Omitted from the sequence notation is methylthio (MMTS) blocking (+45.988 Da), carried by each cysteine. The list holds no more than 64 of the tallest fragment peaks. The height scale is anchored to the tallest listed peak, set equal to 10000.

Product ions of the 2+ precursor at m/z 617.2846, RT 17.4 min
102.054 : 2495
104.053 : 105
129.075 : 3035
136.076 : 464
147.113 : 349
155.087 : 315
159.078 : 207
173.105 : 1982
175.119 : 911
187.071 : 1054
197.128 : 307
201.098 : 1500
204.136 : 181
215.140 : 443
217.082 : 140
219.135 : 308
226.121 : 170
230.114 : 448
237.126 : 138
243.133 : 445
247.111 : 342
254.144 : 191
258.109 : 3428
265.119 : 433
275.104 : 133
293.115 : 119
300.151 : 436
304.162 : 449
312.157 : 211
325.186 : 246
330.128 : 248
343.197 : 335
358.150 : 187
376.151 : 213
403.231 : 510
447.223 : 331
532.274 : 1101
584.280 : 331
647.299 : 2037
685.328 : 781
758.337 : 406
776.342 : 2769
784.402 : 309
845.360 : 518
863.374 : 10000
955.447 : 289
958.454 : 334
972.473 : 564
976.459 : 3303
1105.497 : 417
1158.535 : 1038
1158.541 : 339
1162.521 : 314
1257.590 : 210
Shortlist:
#1 AGELSEDEVER (prob. 0.99)
PTMs: none | Chemical formula: C49H80N14O23 | Theoretical neutral mass: 1232.5521 Da | Precursor mass error: +2.1 ppm | Matched intensity: 66% | Backbone bonds with an ion: 10 of 10 | Protein match: Small ribosomal subunit protein uS13 (RPS18, A0A2Z4EE47) | Neutral mass: 1232.555 Da | Order taken from the database: none
Explained peaks: 863.374 [y7+], 258.109 [b3+], 976.459 [y8+], 776.342 [y6+], 102.054 [E immonium], 647.299 [y5+], 532.274 [y4+], 187.071 [int(GE)], 175.119 [y1+], 845.360 [y7-H2O+], 403.231 [y3+], 304.162 [y2+], 230.114 [a3+], 243.133 [int(EL)], 215.140 [int(EL-CO)], 1105.497 [y9+], 758.337 [y6-H2O+], 958.454 [y8-H2O+], 1162.521 [y10+], 159.078 [int(GE-CO)], 217.082 [int(SE)]

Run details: Organism of origin: Acipenser baerii. The digesting enzyme was trypsin. MS used: Orbitrap Exploris 480.